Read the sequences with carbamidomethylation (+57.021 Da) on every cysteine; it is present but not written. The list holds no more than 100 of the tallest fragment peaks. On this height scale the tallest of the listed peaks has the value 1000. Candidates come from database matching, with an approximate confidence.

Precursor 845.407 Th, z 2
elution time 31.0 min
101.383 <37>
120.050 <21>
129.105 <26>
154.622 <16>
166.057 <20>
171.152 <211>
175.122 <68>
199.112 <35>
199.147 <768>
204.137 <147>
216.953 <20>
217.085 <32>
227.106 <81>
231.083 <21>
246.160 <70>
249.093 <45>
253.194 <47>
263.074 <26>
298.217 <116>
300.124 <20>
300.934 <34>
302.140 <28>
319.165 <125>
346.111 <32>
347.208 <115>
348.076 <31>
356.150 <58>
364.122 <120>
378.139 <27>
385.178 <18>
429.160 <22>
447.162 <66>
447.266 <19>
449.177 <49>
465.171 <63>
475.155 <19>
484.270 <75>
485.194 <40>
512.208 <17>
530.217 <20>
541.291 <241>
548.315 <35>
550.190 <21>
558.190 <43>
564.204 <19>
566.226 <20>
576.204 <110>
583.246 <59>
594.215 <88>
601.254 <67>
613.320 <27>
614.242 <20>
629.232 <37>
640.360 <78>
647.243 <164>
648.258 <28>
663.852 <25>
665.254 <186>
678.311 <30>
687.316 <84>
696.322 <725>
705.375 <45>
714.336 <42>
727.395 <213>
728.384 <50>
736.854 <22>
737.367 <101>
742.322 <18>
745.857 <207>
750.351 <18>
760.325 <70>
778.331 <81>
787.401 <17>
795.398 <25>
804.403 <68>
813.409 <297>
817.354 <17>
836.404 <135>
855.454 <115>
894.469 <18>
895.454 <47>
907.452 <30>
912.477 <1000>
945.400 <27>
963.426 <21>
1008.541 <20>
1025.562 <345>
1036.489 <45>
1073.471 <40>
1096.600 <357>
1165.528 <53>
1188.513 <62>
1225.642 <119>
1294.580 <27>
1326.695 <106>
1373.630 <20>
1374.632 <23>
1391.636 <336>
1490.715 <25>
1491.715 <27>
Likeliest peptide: TDM[Oxidation]TEAIGQSVGHTAR (99%)
Cleavages seen: 14 of 15
Measured neutral mass: 1688.799 Da
Interpreted peaks: 175.122: y1 +R; 246.160: y2 +A; 347.208: y3 +T; 484.270: y4 +H; 541.291: y5 +G; 640.360: y6 +V; 727.395: y7 +S; 855.454: y8 +Q; 912.477: y9 +G; 1025.562: y10 +I; 1096.600: y11 +A; 1225.642: y12 +E; 613.320: y12 2+; 1326.695: y13 +T; 663.852: y13 2+; 737.367: y14 2+ +M[Oxidation]; 217.085: b2 +TD; 364.122: b3 +M[Oxidation]; 465.171: b4 +T; 594.215: b5 +E; 665.254: b6 +A; 778.331: b7 +I; 963.426: b9 +GQ; 894.469: y9-H2O; 895.454: y9-NH3; 1008.541: y10-NH3; 300.124: b3-CH4SO; 346.111: b3-H2O; 447.162: b4-H2O; 530.217: b5-CH4SO; 576.204: b5-H2O; 601.254: b6-CH4SO; 647.243: b6-H2O; 714.336: b7-CH4SO; 760.325: b7-H2O; 817.354: b8-H2O; 813.409: parent-CH4SO 2+; 836.404: parent-H2O 2+; 231.083: M[Oxidation]T-H2O internal; 249.093: M[Oxidation]T internal; 263.074: DM[Oxidation] internal; 302.140: TEA internal; 378.139: M[Oxidation]TE internal; 449.177: M[Oxidation]TEA internal

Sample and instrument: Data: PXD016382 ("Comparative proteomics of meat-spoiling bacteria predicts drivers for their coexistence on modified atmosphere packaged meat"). Digestion: trypsin. The instrument was Q Exactive HF-X, and the fragmentation method was HCD.